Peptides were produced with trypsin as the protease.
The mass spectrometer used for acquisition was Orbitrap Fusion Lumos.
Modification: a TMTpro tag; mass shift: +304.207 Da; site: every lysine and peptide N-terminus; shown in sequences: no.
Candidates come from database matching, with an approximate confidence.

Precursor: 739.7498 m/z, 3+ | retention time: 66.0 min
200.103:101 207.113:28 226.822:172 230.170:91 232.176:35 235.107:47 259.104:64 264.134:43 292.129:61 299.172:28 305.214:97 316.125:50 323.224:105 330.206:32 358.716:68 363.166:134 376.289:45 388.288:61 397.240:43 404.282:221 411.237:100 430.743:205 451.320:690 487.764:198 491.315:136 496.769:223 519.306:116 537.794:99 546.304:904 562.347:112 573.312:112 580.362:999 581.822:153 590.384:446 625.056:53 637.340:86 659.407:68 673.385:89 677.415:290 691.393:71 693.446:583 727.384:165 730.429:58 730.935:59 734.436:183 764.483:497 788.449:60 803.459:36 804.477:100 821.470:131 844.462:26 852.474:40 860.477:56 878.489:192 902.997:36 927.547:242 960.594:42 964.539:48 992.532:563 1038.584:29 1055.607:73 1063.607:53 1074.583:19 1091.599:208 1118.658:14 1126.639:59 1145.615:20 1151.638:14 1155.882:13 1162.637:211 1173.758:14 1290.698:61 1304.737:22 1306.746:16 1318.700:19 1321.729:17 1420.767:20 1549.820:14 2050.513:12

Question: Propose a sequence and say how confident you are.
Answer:
#1 VSVSGSGNVAQYAIEK (0.99)

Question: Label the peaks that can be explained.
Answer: 200.10 = internal-AQ, 207.11 = internal-YA-28, 235.11 = internal-YA, 259.10 = internal-SGN, 264.13 = internal-QY-28, 292.13 = internal-QY, 299.17 = internal-VAQ, 305.21 = tag ion, 316.13 = internal-GSGN, 363.17 = internal-AQY, 376.29 = a1, 404.28 = b1, 451.32 = y1, 491.32 = b2, 562.35 = y2-18, 580.36 = y2, 590.38 = b3, 659.41 = b4-18, 677.42 = b4, 693.45 = y3, 734.44 = b5, 764.48 = y4, 803.46 = b6-18, 821.47 = b6, 860.48 = b7-18, 878.49 = b7, 927.55 = y5, 964.54 = a8, 992.53 = b8, 1038.58 = y6-17, 1055.61 = y6, 1063.61 = a9, 1074.58 = b9-17, 1091.60 = b9, 1126.64 = y7, 1145.62 = b10-17, 1162.64 = b10, 1290.70 = b11

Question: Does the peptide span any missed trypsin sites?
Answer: None present.

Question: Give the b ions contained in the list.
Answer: b1, b2, b3, b4, b5, b6, b7, b8, b9, b10 and b11.

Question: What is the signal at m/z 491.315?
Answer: The peak at m/z 491.315 comes from b2, that is, the first 2 residues (VS), charge 1+.